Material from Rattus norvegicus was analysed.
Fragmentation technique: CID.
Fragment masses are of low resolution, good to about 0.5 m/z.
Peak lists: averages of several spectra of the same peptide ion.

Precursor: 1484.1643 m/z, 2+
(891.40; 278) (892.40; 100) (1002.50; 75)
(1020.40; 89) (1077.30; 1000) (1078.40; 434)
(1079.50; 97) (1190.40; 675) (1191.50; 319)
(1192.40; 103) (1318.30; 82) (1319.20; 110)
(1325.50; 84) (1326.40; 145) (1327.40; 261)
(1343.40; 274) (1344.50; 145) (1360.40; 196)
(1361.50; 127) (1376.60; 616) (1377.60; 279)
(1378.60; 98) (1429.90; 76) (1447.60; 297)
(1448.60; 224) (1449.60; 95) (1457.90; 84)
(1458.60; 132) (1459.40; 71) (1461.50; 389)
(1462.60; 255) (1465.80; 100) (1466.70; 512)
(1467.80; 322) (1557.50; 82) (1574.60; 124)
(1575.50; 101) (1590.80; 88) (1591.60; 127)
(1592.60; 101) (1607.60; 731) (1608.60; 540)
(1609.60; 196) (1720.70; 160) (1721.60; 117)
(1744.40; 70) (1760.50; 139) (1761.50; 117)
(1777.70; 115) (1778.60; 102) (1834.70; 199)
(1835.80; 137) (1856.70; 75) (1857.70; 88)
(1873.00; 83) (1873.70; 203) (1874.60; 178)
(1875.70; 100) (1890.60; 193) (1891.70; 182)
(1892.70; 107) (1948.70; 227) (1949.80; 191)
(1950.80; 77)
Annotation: 891.40 y7; 1020.40 y8 +E; 1077.30 y9 +G; 1190.40 y10 +L; 1376.60 y11 +W; 1447.60 y12 +A; 1607.60 y13 +C(cam); 1720.70 y14 +I; 1834.70 y15 +N; 1948.70 y16 +N; 1360.40 b11; 1591.60 b13 +C(cam)A; 1777.70 b14 +W; 1890.60 b15 +L; 1343.40 b11-NH3; 1574.60 b13-NH3; 1873.70 b15-NH3; 892.40 y7 13C; 1078.40 y9 13C; 1191.50 y10 13C; 1344.50 b11-NH3 13C; 1361.50 b11 13C; 1377.60 y11 13C; 1448.60 y12 13C; 1575.50 b13-NH3 13C; 1592.60 b13 13C; 1608.60 y13 13C; 1721.60 y14 13C; 1778.60 b14 13C; 1835.80 y15 13C; 1874.60 b15-NH3 13C; 1891.70 b15 13C; 1949.80 y16 13C
What it could be:
- WQQFNSDLNNIC(cam)AWLGETEEELDR [0.90]
Theoretical neutral mass: 2966.3141 Da
Explained intensity: 67%
Bond coverage: 10 of 23
Residues whose order the peaks leave open: W1-L8, T18-R24